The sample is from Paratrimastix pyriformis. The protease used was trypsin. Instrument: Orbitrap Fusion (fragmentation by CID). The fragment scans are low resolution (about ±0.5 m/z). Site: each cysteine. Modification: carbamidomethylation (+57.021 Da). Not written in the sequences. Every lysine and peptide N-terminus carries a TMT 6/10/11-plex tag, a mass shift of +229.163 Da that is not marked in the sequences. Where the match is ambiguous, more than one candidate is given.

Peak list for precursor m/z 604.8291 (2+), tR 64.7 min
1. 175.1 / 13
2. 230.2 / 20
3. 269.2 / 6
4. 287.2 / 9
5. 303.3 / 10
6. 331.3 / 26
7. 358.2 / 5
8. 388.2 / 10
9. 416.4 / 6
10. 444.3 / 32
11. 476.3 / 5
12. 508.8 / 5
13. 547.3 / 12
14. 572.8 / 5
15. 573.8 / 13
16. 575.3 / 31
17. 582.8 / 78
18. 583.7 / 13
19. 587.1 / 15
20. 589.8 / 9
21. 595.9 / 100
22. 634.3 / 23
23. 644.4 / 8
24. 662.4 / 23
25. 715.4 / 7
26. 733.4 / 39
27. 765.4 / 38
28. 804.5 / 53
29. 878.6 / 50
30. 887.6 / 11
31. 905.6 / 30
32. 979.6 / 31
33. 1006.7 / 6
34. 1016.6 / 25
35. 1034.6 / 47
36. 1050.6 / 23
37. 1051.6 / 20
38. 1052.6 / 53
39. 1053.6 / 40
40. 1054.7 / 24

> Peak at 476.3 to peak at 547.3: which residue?
Gap of 71.0 observed, consistent with residue mass 71.0 for alanine (A).

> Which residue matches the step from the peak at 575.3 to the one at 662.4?
Difference 87.1, in line with serine (S) (residue mass 87.0).

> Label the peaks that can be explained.
175.1 (y1 +R) | 476.3 (y4 +ATE) | 547.3 (y5 +A) | 634.3 (y6 +S) | 765.4 (y7 +M) | 878.6 (y8 +L) | 331.3 (b1 +T) | 444.3 (b2 +L) | 575.3 (b3 +M) | 662.4 (b4 +S) | 733.4 (b5 +A) | 804.5 (b6 +A) | 905.6 (b7 +T) | 1034.6 (b8 +E) | 287.2 (y2-17) | 388.2 (y3-17) | 644.4 (b4-18) | 715.4 (b5-18) | 887.6 (b7-18) | 1016.6 (b8-18) | 303.3 (a1) | 416.4 (a2) | 1006.7 (a8) | 595.9 (prec-18^2)

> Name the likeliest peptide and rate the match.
{"TLMSAATER": "99%"}

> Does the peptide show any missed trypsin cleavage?
Missed sites: 0.

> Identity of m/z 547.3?
You are looking at y5 at m/z 547.3, which corresponds to the last 5 residues (AATER), charge 1+.

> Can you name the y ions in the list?
y1, y4, y5, y6, y7 and y8.